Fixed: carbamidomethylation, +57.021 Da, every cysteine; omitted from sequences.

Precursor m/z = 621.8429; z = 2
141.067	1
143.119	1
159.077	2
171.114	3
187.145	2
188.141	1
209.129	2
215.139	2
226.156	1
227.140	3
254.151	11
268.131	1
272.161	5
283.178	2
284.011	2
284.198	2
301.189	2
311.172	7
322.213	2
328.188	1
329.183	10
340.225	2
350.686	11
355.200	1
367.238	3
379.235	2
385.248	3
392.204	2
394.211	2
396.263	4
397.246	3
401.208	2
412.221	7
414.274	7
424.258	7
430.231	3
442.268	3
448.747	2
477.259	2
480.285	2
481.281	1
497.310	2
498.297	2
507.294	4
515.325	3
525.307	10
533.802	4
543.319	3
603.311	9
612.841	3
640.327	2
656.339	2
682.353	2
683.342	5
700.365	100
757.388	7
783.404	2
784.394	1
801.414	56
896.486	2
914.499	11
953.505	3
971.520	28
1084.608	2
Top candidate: GTLGLTPPTTER
Est. probability: 99%
Modifications: none
Elemental formula: C53H91N15O19
Mass error: +7.8 ppm
Explained intensity: 84%
Protein match: Non-POU domain-containing octamer-binding protein (NONO, Q15233)
Measured neutral mass: 1241.671 Da
Peak labels:
y6	700.365
y7	801.414
y9	971.520
y6^2	350.686
b3-H2O	254.151
y8	914.499
b6-H2O	525.307
b4	329.183
y5	603.311
b5-H2O	424.258
a5	414.274
b4-H2O	311.172
b3	272.161
y6-NH3	683.342
y10-H2O^2	533.802
int. LG	171.114
b6	543.319
y9-H2O	953.505
precursor-H2O^2	612.841
a6	515.325
b5	442.268
int. TLGL	385.248
b2	159.077
int. TL	215.139
y9-H2O^2	477.259
y7-H2O	783.404
y8-H2O^2	448.747
y7^2	401.208
int. TL-CO	187.145
y8-H2O	896.486
int. LGL	284.198
a4	301.189
y10	1084.608
y7-H2O^2	392.204
y6-H2O	682.353
y7-NH3	784.394
int. LG-CO	143.119
b2-H2O	141.067

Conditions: This sample is of Homo sapiens origin. Fragmentation used: HCD.